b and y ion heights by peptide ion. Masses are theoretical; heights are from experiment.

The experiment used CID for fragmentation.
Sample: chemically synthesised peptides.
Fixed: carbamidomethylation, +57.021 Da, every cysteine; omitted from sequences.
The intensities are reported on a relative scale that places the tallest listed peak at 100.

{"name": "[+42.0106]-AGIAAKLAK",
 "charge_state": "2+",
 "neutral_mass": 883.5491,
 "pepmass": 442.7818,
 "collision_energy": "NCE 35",
 "mz": [147.113,171.076,218.150,284.160,301.205,331.234,355.198,357.747,386.258,426.235,459.329,530.366,554.330,601.403,667.414,714.487,738.451,771.509],
 "ab": [4,2,3,23,4,6,15,9,43,7,5,23,2,100,4,2,10,7],
 "label": ["y1","b2","y2","b3","y6^2+","y3","b4","y7^2+","y8^2+","b5","y4","y5","b6","y6","b7","y7","b8","y8"]}

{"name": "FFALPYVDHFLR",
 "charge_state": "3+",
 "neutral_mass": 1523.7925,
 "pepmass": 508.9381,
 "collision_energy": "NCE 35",
 "mz": [295.144,366.181,479.265,523.775,580.317,615.835,689.369],
 "ab": [11,4,2,16,6,100,8],
 "label": ["b2","b3","b4","y8^2+","y9^2+","y10^2+","y11^2+"]}

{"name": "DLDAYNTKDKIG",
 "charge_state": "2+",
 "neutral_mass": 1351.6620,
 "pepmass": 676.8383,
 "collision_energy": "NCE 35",
 "mz": [229.118,317.218,344.145,388.219,415.182,432.245,461.219,469.751,505.269,518.733,560.340,562.783,578.246,582.780,619.325,639.322,661.388,692.289,775.431,793.336,921.431,938.494,1009.531,1036.458,1124.558,1164.553],
 "ab": [10,7,24,2,16,6,3,3,32,1,10,34,13,15,30,100,10,4,25,8,5,23,12,27,10,31],
 "label": ["b2","y3","b3","y7^2+","b4","y4","b8^2+","y8^2+","y9^2+","b9^2+","y5","y10^2+","b5","b10^2+","y11^2+","b11^2+","y6","b6","y7","b7","b8","y8","y9","b9","y10","b10"]}

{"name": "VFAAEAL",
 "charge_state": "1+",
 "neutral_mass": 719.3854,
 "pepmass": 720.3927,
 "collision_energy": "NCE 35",
 "mz": [247.144,318.181,332.182,389.218,403.219,474.256,518.261,589.298],
 "ab": [1,4,7,9,4,7,38,100],
 "label": ["b2","b3","y3","b4","y4","y5","b5","b6"]}

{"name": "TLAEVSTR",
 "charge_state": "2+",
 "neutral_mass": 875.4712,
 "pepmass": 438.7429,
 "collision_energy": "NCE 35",
 "mz": [215.139,276.167,286.176,331.677,363.199,388.219,415.219,462.267,514.287,591.310,662.347],
 "ab": [35,2,8,3,15,2,9,15,6,16,100],
 "label": ["b2","y2","b3","y6^2+","y3","y7^2+","b4","y4","b5","y5","y6"]}

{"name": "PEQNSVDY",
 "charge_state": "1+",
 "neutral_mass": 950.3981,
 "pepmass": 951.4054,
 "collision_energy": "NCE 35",
 "mz": [355.161,469.204,556.236,597.251,655.305,725.310,770.332],
 "ab": [36,28,14,3,32,17,100],
 "label": ["b3","b4","b5","y5","b6","y6","b7"]}

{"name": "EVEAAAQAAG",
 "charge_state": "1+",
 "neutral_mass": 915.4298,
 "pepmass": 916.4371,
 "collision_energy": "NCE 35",
 "mz": [429.198,500.235,571.272,688.326,699.331,770.368,787.394,841.405],
 "ab": [1,2,11,3,12,62,1,100],
 "label": ["b4","b5","b6","y8","b7","b8","y9","b9"]}

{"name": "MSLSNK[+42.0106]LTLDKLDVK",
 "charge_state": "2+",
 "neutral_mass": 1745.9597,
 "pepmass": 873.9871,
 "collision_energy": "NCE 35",
 "mz": [246.181,332.164,361.208,415.753,419.196,459.242,474.292,522.819,533.239,573.297,602.387,607.871,637.345,664.893,693.887,703.344,708.409,717.414,751.400,764.951,800.934,808.467,816.428,830.498,917.476,931.546,1030.560,1044.630,1145.587,1214.735,1273.682,1328.778,1386.766,1415.810,1501.793,1600.861],
 "ab": [6,2,12,1,2,1,13,1,4,2,48,3,2,11,2,15,37,24,21,41,14,11,44,21,4,57,7,46,20,16,3,11,16,8,100,19],
 "label": ["y2","b3","y3","y7^2+","b4","b8^2+","y4","y9^2+","b5","b10^2+","y5","y10^2+","b11^2+","y11^2+","b12^2+","b6","y12^2+","y6","b13^2+","y13^2+","b14^2+","y14^2+","b7","y7","b8","y8","b9","y9","b10","y10","b11","y11","b12","y12","b13","b14"]}

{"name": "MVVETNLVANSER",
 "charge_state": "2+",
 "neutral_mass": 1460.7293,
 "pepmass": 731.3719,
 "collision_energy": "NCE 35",
 "mz": [231.116,304.162,330.185,391.194,459.227,502.262,505.237,560.275,566.783,576.274,616.318,665.852,674.318,675.342,787.402,788.426,886.470,902.469,957.507,1003.517,1071.550,1132.559,1158.582,1231.628,1287.625],
 "ab": [8,5,9,17,8,1,44,9,1,100,32,3,8,72,29,32,40,30,22,38,10,30,7,25,3],
 "label": ["b2","y2","b3","y3","b4","y9^2+","y4","b5","y10^2+","y5","y11^2+","y12^2+","b6","y6","b7","y7","b8","y8","b9","y9","b10","y10","b11","y11","b12"]}

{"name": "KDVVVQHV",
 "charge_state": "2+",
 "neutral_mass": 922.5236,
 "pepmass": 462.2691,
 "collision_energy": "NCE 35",
 "mz": [244.129,255.145,340.708,343.198,383.204,398.222,403.730,442.266,482.272,541.334,581.341,669.393,680.409,795.436,806.452],
 "ab": [11,19,2,23,6,2,100,9,16,11,16,21,21,54,6],
 "label": ["b2","y2","y6^2+","b3","y3","y7^2+","b7^2+","b4","y4","b5","y5","b6","y6","y7","b7"]}

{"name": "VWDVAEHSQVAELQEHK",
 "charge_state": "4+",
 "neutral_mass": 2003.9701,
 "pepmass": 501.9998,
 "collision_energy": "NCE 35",
 "mz": [286.155,318.507,327.682,401.182,427.722,435.890,477.256,535.606,541.273,576.278,584.801,635.974,653.331,654.357,676.318,717.852,753.371,783.400,802.905],
 "ab": [21,5,5,5,13,3,3,23,5,3,5,100,8,5,3,5,21,3,5],
 "label": ["b2","y8^3+","y5^2+","b3","y7^2+","y11^3+","y8^2+","y14^3+","y4","b10^2+","y10^2+","y16^3+","y11^2+","y5","b12^2+","y12^2+","y13^2+","y6","y14^2+"]}

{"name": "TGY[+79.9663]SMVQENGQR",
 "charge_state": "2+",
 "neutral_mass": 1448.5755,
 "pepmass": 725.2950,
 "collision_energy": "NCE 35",
 "mz": [303.178,360.199,402.106,474.242,481.230,489.138,603.284,620.179,646.260,674.771,719.247,731.343,830.411,847.306,961.452,976.348,1048.484,1090.391,1147.413,1275.471,1291.514],
 "ab": [5,26,43,64,1,19,100,32,17,9,2,78,95,29,34,27,52,17,4,12,3],
 "label": ["y2","y3","b3","y4","y8^2+","b4","y5","b5","y10^2+","y11^2+","b6","y6","y7","b7","y8","b8","y9","b9","b10","b11","y10"]}

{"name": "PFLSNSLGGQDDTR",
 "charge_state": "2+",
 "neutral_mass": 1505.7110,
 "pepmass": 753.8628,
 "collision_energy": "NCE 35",
 "mz": [245.128,276.167,358.213,391.194,431.207,445.245,474.723,506.221,531.744,559.287,575.260,631.802,634.279,646.320,691.301,705.336,748.322,759.404,816.425,861.406,873.446,948.438,1001.505,1062.481,1116.532,1149.513,1231.559,1262.597,1332.607,1409.666],
 "ab": [28,72,24,26,6,11,4,24,4,20,10,21,22,25,77,18,91,2,11,89,5,72,14,60,29,100,94,74,9,4],
 "label": ["b2","y2","b3","y3","y8^2+","b4","y9^2+","y4","y10^2+","b5","y11^2+","y12^2+","y5","b6","y6","y13^2+","y7","b7","b8","y8","b9","y9","b10","y10","b11","y11","b12","y12","b13","y13"]}

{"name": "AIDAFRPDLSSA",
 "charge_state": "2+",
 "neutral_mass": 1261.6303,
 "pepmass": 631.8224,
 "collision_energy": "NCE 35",
 "mz": [185.128,264.119,300.155,371.193,446.730,482.248,492.230,500.267,518.261,539.762,543.783,587.299,589.283,596.304,674.362,745.384,771.415,886.442,892.452,963.489,999.526,1078.516,1086.558],
 "ab": [4,12,17,17,4,4,4,8,25,25,54,96,100,67,92,46,21,12,42,17,67,58,62],
 "label": ["b2","y3","b3","b4","y8^2+","y9^2+","y5","b9^2+","b5","y10^2+","b10^2+","b11^2+","y6","y11^2+","b6","y7","b7","b8","y8","y9","b9","y10","b10"]}